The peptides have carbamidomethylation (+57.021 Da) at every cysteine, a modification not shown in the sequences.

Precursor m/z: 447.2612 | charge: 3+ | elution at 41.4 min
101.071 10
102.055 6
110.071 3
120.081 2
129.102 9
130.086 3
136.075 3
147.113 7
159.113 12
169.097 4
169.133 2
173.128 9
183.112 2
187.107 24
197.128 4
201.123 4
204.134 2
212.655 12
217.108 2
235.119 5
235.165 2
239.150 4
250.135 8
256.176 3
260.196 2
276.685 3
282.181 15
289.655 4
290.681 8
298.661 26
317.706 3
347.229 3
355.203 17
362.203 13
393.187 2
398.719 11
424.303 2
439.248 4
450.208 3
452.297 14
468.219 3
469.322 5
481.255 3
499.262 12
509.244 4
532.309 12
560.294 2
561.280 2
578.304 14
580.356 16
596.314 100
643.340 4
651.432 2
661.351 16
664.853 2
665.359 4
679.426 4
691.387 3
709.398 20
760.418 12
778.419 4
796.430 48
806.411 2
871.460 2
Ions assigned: {"y1": 147.113, "y2": 260.196, "y3": 347.229, "y5": 532.309, "y6": 661.351, "y7": 760.418, "y10+++": 362.203, "b2": 256.176, "b4": 452.297, "b5": 580.356, "b5++": 290.681, "b6": 679.426, "y1-H2O": 129.102, "y1-NH3": 130.086, "y6-H2O": 643.340, "b2-NH3": 239.150, "b2-NH3++": 120.081, "a4": 424.303, "a6": 651.432, "imm(Q)": 101.071, "imm(E)": 102.055}
Top hit: VRPVQVEGQSLK 99%
Modified residues: none
Calculated monoisotopic mass: 1338.7619 Da
Intensity explained: 27%
Bond coverage: 8 of 11
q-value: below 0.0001
Measured neutral mass: 1338.762 Da
Order not fixed by the main ion series: V1-R2, P3-V4, G8-Q9

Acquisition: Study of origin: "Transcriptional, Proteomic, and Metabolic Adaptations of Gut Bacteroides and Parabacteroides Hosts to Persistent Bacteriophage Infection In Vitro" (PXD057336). Proteolysis: trypsin. Setup: Orbitrap Exploris 480, HCD.